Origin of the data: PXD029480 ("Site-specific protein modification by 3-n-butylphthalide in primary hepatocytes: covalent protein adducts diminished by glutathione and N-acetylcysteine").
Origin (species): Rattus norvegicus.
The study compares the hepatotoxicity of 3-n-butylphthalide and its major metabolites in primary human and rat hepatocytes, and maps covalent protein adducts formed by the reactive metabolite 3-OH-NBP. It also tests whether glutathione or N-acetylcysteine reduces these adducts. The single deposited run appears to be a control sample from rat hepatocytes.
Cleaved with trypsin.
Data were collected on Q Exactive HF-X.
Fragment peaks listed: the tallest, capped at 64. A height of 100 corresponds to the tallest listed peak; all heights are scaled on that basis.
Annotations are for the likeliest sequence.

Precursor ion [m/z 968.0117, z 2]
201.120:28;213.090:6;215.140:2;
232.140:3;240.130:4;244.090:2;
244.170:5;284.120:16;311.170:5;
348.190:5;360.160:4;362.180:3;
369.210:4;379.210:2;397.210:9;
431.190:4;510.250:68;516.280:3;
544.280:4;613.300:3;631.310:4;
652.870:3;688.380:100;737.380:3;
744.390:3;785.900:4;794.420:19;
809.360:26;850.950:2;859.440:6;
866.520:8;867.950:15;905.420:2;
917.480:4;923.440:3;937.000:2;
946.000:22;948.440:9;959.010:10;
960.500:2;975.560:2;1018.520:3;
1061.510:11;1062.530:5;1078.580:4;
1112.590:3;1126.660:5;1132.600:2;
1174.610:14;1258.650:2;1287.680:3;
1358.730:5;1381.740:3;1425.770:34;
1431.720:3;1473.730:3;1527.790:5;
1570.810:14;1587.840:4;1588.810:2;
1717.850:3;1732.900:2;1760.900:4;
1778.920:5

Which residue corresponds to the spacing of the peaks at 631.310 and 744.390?
The spacing comes out at 113.080. That corresponds to leucine or isoleucine (L/I), residue mass 113.084.

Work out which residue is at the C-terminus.
Residue: arginine (R).

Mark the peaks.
{"y12++": 688.380, "y4": 510.250, "b13": 1425.770, "b2": 201.120, "y7": 809.360, "y14++": 794.420, "y15++": 867.950, "y10-NH3": 1174.610, "y14-NH3": 1570.810, "y9-NH3": 1061.510, "prec-H2O++": 959.010, "internal PDAI": 397.210, "y8-NH3": 948.440, "y15-NH3++": 859.440, "b3": 348.190, "b10": 1126.660, "y12-NH3": 1358.730, "internal FPDA": 431.190, "y14": 1587.840, "y14-NH3++": 785.900, "b16": 1760.900, "y16++": 917.480, "b6": 631.310, "y11-NH3": 1287.680, "y13-NH3": 1473.730, "y15-NH3": 1717.850, "y13-NH3++": 737.380, "y3-NH3": 362.180, "y2": 232.140, "y11++": 652.870, "b6-H2O": 613.300, "b7": 744.390, "y3": 379.210, "a16": 1732.900}

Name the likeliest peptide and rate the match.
{"TVFPDAIIIRPSDMFGR": "99%"}